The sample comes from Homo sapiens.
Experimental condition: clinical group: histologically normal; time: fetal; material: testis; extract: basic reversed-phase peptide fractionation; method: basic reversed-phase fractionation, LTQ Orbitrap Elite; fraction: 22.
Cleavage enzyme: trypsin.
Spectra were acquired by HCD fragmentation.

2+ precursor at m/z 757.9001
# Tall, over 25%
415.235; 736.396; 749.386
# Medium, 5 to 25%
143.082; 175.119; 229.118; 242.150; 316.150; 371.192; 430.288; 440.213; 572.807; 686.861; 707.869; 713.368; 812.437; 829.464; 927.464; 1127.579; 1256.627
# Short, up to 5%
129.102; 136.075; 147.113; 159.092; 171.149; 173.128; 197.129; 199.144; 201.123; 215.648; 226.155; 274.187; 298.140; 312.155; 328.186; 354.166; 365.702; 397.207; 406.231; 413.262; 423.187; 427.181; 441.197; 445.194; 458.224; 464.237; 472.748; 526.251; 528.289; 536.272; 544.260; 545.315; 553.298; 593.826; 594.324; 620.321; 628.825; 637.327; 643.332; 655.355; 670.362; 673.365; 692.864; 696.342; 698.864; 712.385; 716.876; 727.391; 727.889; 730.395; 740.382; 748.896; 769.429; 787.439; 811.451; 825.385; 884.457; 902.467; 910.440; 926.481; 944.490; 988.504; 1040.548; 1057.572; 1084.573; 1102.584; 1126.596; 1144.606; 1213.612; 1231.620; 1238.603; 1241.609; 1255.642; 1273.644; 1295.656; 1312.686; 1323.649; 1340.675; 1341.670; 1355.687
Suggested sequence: (carb)-VVESLDVGQDRVR
Estimated probability: 0.99
Molecular formula: C62H107N21O23 | Calculated monoisotopic mass: 1513.7849 Da | Precursor error: +0.5 ppm | Explained intensity: 74% | Species: Homo sapiens | Observed mass: 1513.786 Da | Order not shown by the fragments: G8-Q9
Ions assigned: 175.119: y1 +R, 274.187: y2 +V, 430.288: y3 +R, 545.315: y4 +D, 730.395: y6 +GQ, 365.702: y6(2+), 829.464: y7 +V, 415.235: y7(2+), 944.490: y8 +D, 472.748: y8(2+), 1057.572: y9 +L, 1144.606: y10 +S, 572.807: y10(2+), 1273.644: y11 +E, 637.327: y11(2+), 686.861: y12(2+) +V, 143.082: b1 +(carb)-V, 242.150: b2 +V, 371.192: b3 +E, 458.224: b4 +S, 1241.609: b11, 1340.675: b12 +V, 413.262: y3-NH3, 528.289: y4-NH3, 712.385: y6-H2O, 713.368: y6-NH3, 811.451: y7-H2O, 812.437: y7-NH3, 406.231: y7-H2O(2+), 926.481: y8-H2O, 927.464: y8-NH3, 464.237: y8-NH3(2+), 1040.548: y9-NH3, 1126.596: y10-H2O, 1127.579: y10-NH3, 1255.642: y11-H2O, 1256.627: y11-NH3, 1355.687: y12-NH3, 440.213: b4-H2O, 553.298: b5-H2O, 1323.649: b12-NH3, 1213.612: a11, 1312.686: a12, 748.896: precursor-H2O(2+), 749.386: precursor-NH3(2+), 173.128: SL-CO internal, 201.123: SL internal, 229.118: VE internal, 298.140: VES-H2O internal, 316.150: VES internal, 328.186: LDV internal, 445.194: ESLD internal, 1341.670: b12 13C